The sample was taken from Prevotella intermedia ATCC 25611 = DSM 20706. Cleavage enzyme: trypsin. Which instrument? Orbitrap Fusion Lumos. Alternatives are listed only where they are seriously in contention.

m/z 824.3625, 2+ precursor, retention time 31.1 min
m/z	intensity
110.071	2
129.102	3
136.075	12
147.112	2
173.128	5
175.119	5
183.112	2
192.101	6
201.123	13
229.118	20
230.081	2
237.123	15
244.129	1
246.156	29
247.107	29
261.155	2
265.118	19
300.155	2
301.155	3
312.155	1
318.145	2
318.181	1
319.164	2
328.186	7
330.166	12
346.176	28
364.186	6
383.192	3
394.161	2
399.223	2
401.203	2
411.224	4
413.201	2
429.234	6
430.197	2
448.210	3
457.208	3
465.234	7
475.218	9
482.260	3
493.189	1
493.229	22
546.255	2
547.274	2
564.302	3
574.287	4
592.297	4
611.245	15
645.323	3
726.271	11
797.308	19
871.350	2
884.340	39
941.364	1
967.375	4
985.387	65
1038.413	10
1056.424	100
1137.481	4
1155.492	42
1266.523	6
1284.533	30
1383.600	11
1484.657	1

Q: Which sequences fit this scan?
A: YTVEVATSADM[Dioxidation]SDAR
Probability: 0.90

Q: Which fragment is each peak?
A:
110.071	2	unassigned
129.102	3	unassigned
136.075	12	immonium Y
147.112	2	unassigned
173.128	5	internal TV-28
175.119	5	y1
183.112	2	internal TV-18
192.101	6	unassigned
201.123	13	internal TV
229.118	20	internal VE
230.081	2	unassigned
237.123	15	a2
244.129	1	unassigned
246.156	29	y2
247.107	29	b2-18
261.155	2	unassigned
265.118	19	b2
300.155	2	internal EVA
301.155	3	unassigned
312.155	1	internal TVE-18
318.145	2	unassigned
318.181	1	unassigned
319.164	2	unassigned
328.186	7	internal VEV
330.166	12	internal TVE
346.176	28	b3-18
364.186	6	b3
383.192	3	unassigned
394.161	2	unassigned
399.223	2	internal VEVA
401.203	2	internal EVAT
411.224	4	unassigned
413.201	2	unassigned
429.234	6	internal TVEV
430.197	2	unassigned
448.210	3	y4
457.208	3	unassigned
465.234	7	a4
475.218	9	b4-18
482.260	3	unassigned
493.189	1	unassigned
493.229	22	b4
546.255	2	unassigned
547.274	2	unassigned
564.302	3	a5
574.287	4	b5-18
592.297	4	b5
611.245	15	y5
645.323	3	b6-18
726.271	11	y6
797.308	19	y7
871.350	2	unassigned
884.340	39	y8
941.364	1	unassigned
967.375	4	y9-18
985.387	65	y9
1038.413	10	y10-18
1056.424	100	y10
1137.481	4	y11-18
1155.492	42	y11
1266.523	6	y12-18
1284.533	30	y12
1383.600	11	y13
1484.657	1	y14

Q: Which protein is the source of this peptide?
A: SusE outer membrane protein domain-containing protein (CTI16_01185, A0AAJ3RIB7), residues 75 to 89 (not unique: other genes encoding it, 1).